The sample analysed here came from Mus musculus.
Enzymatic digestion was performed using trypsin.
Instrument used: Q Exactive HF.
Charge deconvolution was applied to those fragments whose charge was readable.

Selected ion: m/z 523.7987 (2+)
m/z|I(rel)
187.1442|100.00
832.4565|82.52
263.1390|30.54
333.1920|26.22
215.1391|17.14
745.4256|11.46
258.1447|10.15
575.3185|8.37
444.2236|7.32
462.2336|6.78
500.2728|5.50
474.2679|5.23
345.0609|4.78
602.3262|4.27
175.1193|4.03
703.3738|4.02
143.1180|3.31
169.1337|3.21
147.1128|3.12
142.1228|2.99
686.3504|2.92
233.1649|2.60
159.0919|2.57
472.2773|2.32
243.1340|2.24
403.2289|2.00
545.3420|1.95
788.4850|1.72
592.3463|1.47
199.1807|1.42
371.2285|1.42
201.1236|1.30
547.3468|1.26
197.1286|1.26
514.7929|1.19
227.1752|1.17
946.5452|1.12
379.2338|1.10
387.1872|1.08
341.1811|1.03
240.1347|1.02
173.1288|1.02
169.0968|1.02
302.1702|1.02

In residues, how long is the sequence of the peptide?
9 residues.

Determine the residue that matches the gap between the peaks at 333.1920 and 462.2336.
Between the peaks lies a gap of 129.0416, matching glutamate (E), for which the residue mass is 129.0426.

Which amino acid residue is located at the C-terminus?
Residue: lysine (K).

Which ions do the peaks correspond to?
147.1128 y1, 159.0919 immonium W, 173.1288 int(LS-CO), 187.1442 a2, 197.1286 b2-H2O, 199.1807 int(LL-CO), 201.1236 int(LS), 215.1391 b2, 227.1752 int(LL), 240.1347 int(LSG-H2O), 243.1340 int(LE), 258.1447 int(LSG), 302.1702 b3, 333.1920 y2, 341.1811 b4-H2O, 371.2285 int(LSGL), 444.2236 y3-H2O, 462.2336 y3, 472.2773 b5, 514.7929 parent-H2O^2, 575.3185 y4, 745.4256 y6, 832.4565 y7

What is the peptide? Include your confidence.
TLSGLLEWK - almost certain